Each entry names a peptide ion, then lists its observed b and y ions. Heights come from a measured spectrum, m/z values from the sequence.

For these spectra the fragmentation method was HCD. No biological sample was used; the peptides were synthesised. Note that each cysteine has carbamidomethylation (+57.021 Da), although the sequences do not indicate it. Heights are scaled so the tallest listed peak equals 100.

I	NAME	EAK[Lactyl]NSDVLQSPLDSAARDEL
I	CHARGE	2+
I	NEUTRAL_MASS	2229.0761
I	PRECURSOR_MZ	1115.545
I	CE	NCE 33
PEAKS
[401.203, 38] = b3
[515.246, 8] = b4
[532.273, 13] = y4
[602.278, 5] = b5
[603.310, 10] = y5
[674.347, 13] = y6
[761.379, 64] = y7
[876.406, 15] = y8
[1086.543, 100] = y10
[1173.575, 76] = y11
[1301.633, 40] = y12
[1414.717, 77] = y13
[1513.786, 20] = y14
[1628.813, 12] = y15
[1715.845, 12] = y16
[1829.888, 11] = y17

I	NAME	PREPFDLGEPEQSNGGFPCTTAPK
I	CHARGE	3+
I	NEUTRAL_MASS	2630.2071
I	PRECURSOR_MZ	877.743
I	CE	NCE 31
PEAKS
[147.113, 64] = y1
[244.166, 100] = y2
[254.161, 14] = b2
[315.203, 8] = y3
[339.168, 10] = y6(2+)
[383.204, 24] = b3
[387.694, 20] = y7(2+)
[521.254, 18] = b9(2+)
[569.780, 12] = b10(2+)
[627.325, 27] = b5
[634.301, 5] = b11(2+)
[742.352, 42] = b6
[774.381, 69] = y7
[798.868, 9] = b14(2+)
[827.379, 3] = b15(2+)
[855.436, 30] = b7
[855.890, 8] = b16(2+)
[860.386, 76] = y16(2+)
[912.457, 24] = b8
[945.439, 2] = y18(2+)
[978.471, 9] = y9
[1035.493, 37] = y10
[1041.500, 81] = b9
[1267.595, 3] = b11

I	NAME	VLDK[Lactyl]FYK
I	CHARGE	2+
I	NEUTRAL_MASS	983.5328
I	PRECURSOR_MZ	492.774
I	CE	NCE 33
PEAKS
[147.113, 22] = y1
[213.160, 21] = b2
[310.176, 26] = y2
[457.245, 21] = y3
[657.361, 24] = y4
[772.388, 100] = y5
[885.472, 54] = y6

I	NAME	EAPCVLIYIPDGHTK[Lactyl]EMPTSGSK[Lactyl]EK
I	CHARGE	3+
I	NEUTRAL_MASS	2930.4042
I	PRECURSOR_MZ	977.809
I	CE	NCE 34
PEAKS
[147.113, 31] = y1
[201.087, 9] = b2
[276.155, 10] = y2
[298.140, 6] = b3
[476.271, 18] = y3
[563.304, 7] = y4
[620.325, 13] = y5
[707.357, 18] = y6
[802.385, 21] = y13(2+)
[830.896, 14] = y14(2+)
[905.457, 68] = y8
[936.936, 100] = y16(2+)
[993.478, 21] = y17(2+)
[1036.498, 33] = y9
[1075.010, 29] = y18(2+)
[1131.552, 24] = y19(2+)
[1165.541, 21] = y10
[1188.094, 16] = y20(2+)
[1365.657, 12] = y11
[1466.704, 29] = y12
[1660.785, 8] = y14
[1872.864, 33] = y16

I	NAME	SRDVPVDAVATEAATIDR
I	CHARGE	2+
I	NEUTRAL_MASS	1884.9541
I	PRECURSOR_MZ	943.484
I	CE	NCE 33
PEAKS
[175.119, 100] = y1
[359.167, 24] = b3
[403.230, 18] = y3
[458.236, 12] = b4
[474.243, 24] = y9(2+)
[646.352, 17] = y6
[769.384, 85] = b7
[876.442, 12] = y8
[947.479, 15] = y9
[1117.585, 66] = y11
[1240.617, 10] = b12
[1428.733, 42] = y14
[1711.850, 22] = b17

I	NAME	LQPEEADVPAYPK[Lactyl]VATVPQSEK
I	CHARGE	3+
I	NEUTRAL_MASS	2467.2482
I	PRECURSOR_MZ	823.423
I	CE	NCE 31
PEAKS
[147.113, 35] = y1
[242.150, 37] = b2
[246.127, 2] = y4(2+)
[276.155, 9] = y2
[339.203, 11] = b3
[363.187, 13] = y3
[491.246, 2] = y4
[588.299, 100] = y5
[597.288, 13] = b5
[628.348, 84] = y11(2+)
[668.325, 6] = b6
[687.367, 17] = y6
[709.880, 12] = y12(2+)
[745.398, 4] = y13(2+)
[755.875, 2] = b13(2+)
[783.352, 5] = b7
[788.415, 40] = y7
[793.925, 13] = y14(2+)
[805.409, 31] = b14(2+)
[843.459, 1] = y15(2+)
[859.452, 56] = y8
[882.420, 26] = b8
[891.451, 6] = b16(2+)
[940.986, 3] = b17(2+)
[958.520, 43] = y9
[1050.510, 8] = b10
[1065.534, 1] = y19(2+)
[1158.636, 3] = y10
[1213.573, 7] = b11
[1255.689, 42] = y11
[1418.753, 4] = y12
[1586.842, 9] = y14

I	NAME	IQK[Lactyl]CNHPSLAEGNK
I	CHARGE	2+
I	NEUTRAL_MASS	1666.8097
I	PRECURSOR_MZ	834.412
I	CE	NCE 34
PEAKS
[147.113, 38] = y1
[242.150, 30] = b2
[318.177, 22] = y3
[442.266, 36] = b3
[447.220, 17] = y4
[475.729, 17] = b7(2+)
[518.257, 19] = y5
[718.373, 16] = y7
[815.426, 100] = y8
[1066.528, 20] = y10
[1407.669, 23] = b12

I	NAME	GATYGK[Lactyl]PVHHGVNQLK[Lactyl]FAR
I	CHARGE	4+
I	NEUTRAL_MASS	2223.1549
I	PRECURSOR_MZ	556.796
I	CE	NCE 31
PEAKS
[129.066, 26] = b2
[175.119, 27] = y1
[230.114, 25] = b3
[246.156, 18] = y2
[297.174, 15] = y4(2+)
[353.716, 10] = y5(2+)
[374.187, 1] = b7(2+)
[374.189, 1] = b10(3+)
[393.224, 87] = y3
[426.219, 3] = b12(3+)
[460.249, 2] = y11(3+)
[464.234, 11] = b13(3+)
[474.767, 2] = y7(2+)
[492.251, 2] = b9(2+)
[493.272, 1] = y12(3+)
[525.623, 1] = y13(3+)
[592.329, 6] = y14(3+)
[593.341, 100] = y4
[611.320, 5] = b16(3+)
[611.336, 5] = y15(3+)
[621.341, 11] = y10(2+)
[638.825, 2] = b12(2+)
[650.314, 2] = b6
[660.343, 3] = b17(3+)
[665.690, 10] = y16(3+)
[689.871, 4] = y11(2+)
[695.847, 15] = b13(2+)
[706.425, 26] = y5
[739.405, 8] = y12(2+)
[747.367, 15] = b7
[759.876, 10] = b14(2+)
[787.931, 40] = y13(2+)
[816.418, 6] = b15(2+)
[834.483, 2] = y6
[887.989, 7] = y14(2+)
[916.500, 44] = y15(2+)
[948.526, 7] = y7
[1047.595, 2] = y8
[1104.616, 8] = y9
[1120.553, 1] = b10
[1241.675, 8] = y10
[1276.643, 1] = b12
[1378.734, 1] = y11
[1631.829, 1] = b15

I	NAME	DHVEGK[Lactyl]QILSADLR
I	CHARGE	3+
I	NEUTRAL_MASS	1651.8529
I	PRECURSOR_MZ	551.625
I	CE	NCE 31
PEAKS
[175.119, 14] = y1
[253.093, 20] = b2
[281.153, 1] = y5(2+)
[288.203, 90] = y2
[337.695, 3] = y6(2+)
[352.162, 21] = b3
[369.674, 34] = b6(2+)
[394.237, 1] = y7(2+)
[403.230, 11] = y3
[433.704, 21] = b7(2+)
[458.267, 1] = y8(2+)
[474.267, 19] = y4
[481.204, 19] = b4
[490.246, 7] = b8(2+)
[538.226, 10] = b5
[546.788, 1] = b9(2+)
[558.325, 1] = y9(2+)
[561.299, 100] = y5
[590.304, 2] = b10(2+)
[674.383, 94] = y6
[700.891, 1] = y12(2+)
[738.342, 44] = b6
[787.467, 28] = y7
[866.400, 57] = b7
[915.526, 5] = y8
[979.484, 18] = b8
[1092.568, 1] = b9
[1172.663, 1] = y10

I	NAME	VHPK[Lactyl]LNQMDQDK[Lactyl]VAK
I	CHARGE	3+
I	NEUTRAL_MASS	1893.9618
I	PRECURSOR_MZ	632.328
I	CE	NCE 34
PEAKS
[147.113, 25] = y1
[218.150, 30] = y2
[237.135, 64] = b2
[267.655, 8] = b4(2+)
[317.218, 19] = y3
[381.219, 20] = b6(2+)
[445.248, 23] = b7(2+)
[517.334, 22] = y4
[534.303, 41] = b4
[647.388, 35] = b5
[760.420, 33] = y6
[761.430, 37] = b6
[875.447, 100] = y7
[889.489, 34] = b7
[1006.487, 37] = y8
[1020.530, 3] = b8
[1134.546, 3] = y9
[1135.556, 4] = b9
[1248.589, 3] = y10
[1361.673, 5] = y11
[1378.642, 4] = b11

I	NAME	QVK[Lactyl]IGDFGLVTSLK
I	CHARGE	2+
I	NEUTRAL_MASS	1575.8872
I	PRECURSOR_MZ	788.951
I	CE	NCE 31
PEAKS
[147.113, 22] = y1
[228.134, 33] = b2
[260.197, 11] = y2
[347.229, 13] = y3
[428.250, 61] = b3
[448.277, 37] = y4
[515.782, 1] = b9(2+)
[541.334, 4] = b4
[547.345, 20] = y5
[598.356, 3] = b5
[660.429, 1] = y6
[675.387, 4] = y12(2+)
[713.383, 1] = b6
[717.451, 13] = y7
[860.451, 1] = b7
[864.519, 42] = y8
[917.473, 4] = b8
[979.546, 8] = y9
[1030.557, 3] = b9
[1036.567, 100] = y10
[1149.651, 57] = y11
[1317.705, 1] = b12
[1349.767, 27] = y12
[1430.789, 1] = b13
[1448.836, 1] = y13

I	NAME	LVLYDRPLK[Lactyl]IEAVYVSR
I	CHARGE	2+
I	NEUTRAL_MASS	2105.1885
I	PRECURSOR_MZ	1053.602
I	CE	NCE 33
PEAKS
[175.119, 40] = y1
[213.160, 17] = b2
[326.244, 12] = b3
[361.219, 5] = y3
[694.388, 18] = y6
[706.911, 7] = b11(2+)
[751.938, 100] = y12(2+)
[760.435, 19] = b6
[936.515, 9] = y8
[1136.631, 9] = y9
[1346.768, 45] = y11
[1412.815, 15] = b11
[1582.920, 8] = b13

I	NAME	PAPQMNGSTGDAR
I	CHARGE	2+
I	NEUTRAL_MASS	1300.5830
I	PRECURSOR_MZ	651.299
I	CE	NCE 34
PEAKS
[169.097, 18] = b2
[175.119, 9] = y1
[246.156, 84] = y2
[266.150, 2] = b3
[361.183, 1] = y3
[394.208, 6] = b4
[418.204, 6] = y4
[518.727, 4] = y10(2+)
[519.252, 9] = y5
[525.249, 3] = b5
[567.254, 91] = y11(2+)
[602.772, 7] = y12(2+)
[606.284, 9] = y6
[663.306, 29] = y7
[777.349, 51] = y8
[908.389, 100] = y9
[1036.448, 26] = y10
[1056.442, 2] = b11
[1133.500, 47] = y11
[1204.537, 8] = y12